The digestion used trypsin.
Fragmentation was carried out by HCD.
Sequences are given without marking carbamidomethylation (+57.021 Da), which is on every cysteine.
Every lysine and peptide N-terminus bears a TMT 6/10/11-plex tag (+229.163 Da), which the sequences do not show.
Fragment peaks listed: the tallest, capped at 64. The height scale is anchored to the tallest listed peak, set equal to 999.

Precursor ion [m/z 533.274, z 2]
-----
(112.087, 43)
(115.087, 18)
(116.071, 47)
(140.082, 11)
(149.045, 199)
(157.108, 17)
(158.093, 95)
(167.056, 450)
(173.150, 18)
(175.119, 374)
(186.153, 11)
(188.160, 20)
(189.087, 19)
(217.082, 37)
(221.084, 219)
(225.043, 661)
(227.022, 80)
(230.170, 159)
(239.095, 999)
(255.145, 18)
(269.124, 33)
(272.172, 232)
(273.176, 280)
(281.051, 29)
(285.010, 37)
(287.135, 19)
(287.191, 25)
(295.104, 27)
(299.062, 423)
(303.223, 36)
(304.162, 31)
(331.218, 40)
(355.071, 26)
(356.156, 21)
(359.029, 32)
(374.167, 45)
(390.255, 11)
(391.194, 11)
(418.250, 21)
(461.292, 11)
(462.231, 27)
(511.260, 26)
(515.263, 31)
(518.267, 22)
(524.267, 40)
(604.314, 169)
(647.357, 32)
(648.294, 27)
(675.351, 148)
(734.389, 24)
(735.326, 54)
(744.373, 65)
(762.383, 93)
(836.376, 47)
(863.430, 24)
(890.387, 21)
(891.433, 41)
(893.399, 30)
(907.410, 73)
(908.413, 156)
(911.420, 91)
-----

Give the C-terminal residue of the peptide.
R (arginine).

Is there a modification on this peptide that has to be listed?
No, none to report.

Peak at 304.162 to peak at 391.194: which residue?
The gap equals 87.032 and corresponds to serine (S), which has a residue mass of 87.032.

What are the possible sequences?
TSDAASER
Estimated probability: 0.99

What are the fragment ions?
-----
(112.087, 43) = imm(R-NH3)
(115.087, 18) = n/a
(116.071, 47) = n/a
(140.082, 11) = n/a
(149.045, 199) = n/a
(157.108, 17) = y1-H2O+
(158.093, 95) = y1-NH3+
(167.056, 450) = n/a
(173.150, 18) = n/a
(175.119, 374) = y1+
(186.153, 11) = n/a
(188.160, 20) = n/a
(189.087, 19) = n/a
(217.082, 37) = n/a
(221.084, 219) = n/a
(225.043, 661) = n/a
(227.022, 80) = n/a
(230.170, 159) = cleaved tag
(239.095, 999) = n/a
(255.145, 18) = n/a
(269.124, 33) = n/a
(272.172, 232) = n/a
(273.176, 280) = n/a
(281.051, 29) = n/a
(285.010, 37) = n/a
(287.135, 19) = y2-NH3+
(287.191, 25) = n/a
(295.104, 27) = n/a
(299.062, 423) = n/a
(303.223, 36) = a1+
(304.162, 31) = y2+
(331.218, 40) = b1+
(355.071, 26) = n/a
(356.156, 21) = n/a
(359.029, 32) = n/a
(374.167, 45) = y3-NH3+
(390.255, 11) = a2+
(391.194, 11) = y3+
(418.250, 21) = b2+
(461.292, 11) = n/a
(462.231, 27) = y4+
(511.260, 26) = n/a
(515.263, 31) = b3-H2O+
(518.267, 22) = n/a
(524.267, 40) = prec-H2O++
(604.314, 169) = b4+
(647.357, 32) = a5+
(648.294, 27) = y6+
(675.351, 148) = b5+
(734.389, 24) = a6+
(735.326, 54) = y7+
(744.373, 65) = b6-H2O+
(762.383, 93) = b6+
(836.376, 47) = n/a
(863.430, 24) = a7+
(890.387, 21) = n/a
(891.433, 41) = b7+
(893.399, 30) = n/a
(907.410, 73) = n/a
(908.413, 156) = n/a
(911.420, 91) = n/a
-----

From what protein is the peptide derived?
Kinesin-like protein KLP1 (KLP1, P46870), residues 224 to 231 (shared; other genes: 1).

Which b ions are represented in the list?
b1, b2, b4, b5, b6 and b7.

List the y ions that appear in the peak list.
y1, y2, y3, y4, y6 and y7.

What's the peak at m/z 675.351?
Ion b5+ is the peak at m/z 675.351: the first 5 residues (TSDAA), charge 1+.